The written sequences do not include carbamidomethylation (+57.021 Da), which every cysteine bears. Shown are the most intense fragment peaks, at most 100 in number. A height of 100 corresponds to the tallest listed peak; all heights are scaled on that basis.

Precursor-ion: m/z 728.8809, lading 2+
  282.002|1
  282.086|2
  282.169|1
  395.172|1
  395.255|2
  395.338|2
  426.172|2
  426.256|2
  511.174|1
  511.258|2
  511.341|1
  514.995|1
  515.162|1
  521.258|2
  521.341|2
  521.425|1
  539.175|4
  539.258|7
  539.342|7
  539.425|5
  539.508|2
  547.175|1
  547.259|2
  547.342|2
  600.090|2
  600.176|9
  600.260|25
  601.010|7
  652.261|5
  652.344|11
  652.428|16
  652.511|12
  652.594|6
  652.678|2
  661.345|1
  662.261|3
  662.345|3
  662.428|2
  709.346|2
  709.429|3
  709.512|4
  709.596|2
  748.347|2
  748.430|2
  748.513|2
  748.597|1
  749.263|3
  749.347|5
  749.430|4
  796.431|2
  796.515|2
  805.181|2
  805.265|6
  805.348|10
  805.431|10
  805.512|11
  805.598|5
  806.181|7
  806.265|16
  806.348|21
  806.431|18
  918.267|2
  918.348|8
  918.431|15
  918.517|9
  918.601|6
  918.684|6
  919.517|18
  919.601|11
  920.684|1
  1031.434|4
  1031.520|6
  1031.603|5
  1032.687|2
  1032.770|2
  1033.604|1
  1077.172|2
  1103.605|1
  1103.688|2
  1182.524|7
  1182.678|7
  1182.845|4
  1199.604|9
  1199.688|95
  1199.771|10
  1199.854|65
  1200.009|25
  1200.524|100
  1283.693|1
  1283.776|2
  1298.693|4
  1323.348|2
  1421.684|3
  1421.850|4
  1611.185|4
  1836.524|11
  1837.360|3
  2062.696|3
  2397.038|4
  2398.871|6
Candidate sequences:
- TGVPAIIGSNGWER (confidence 85%)
Modified residues: none
Chemical formula: C64H101N19O20
Monoisotopic mass: 1455.7470 Da
Intensity explained: 9%
Bonds covered: 8 of 13
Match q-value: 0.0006
Source protein: L-lactate dehydrogenase (ldh, P62054)
Location: 272-285
Peak labels: 652.43 b7; 918.43 y8; 805.35 y7; 1199.60 y11; 1031.52 y9; 1298.69 y12; 709.43 b8; 547.26 y4; 796.43 b9; 748.35 y6

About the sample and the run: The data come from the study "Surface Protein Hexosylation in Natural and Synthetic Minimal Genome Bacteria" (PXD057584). The study's record names Mycoplasmoides genitalium G37 and Mycoplasma mycoides subsp. capri str. GM12. Recorded for this sample: strain: JCVI-Syn3A; material: membrane-enriched cell fraction; genotype: synthetic minimal genome; medium: SP4 medium with 3 mg/mL maltose; time: stationary phase; extract: trypsin/Lys-C digest, C18 cleanup. The proteins underwent trypsin digestion. Data were collected on LTQ Orbitrap Velos Pro.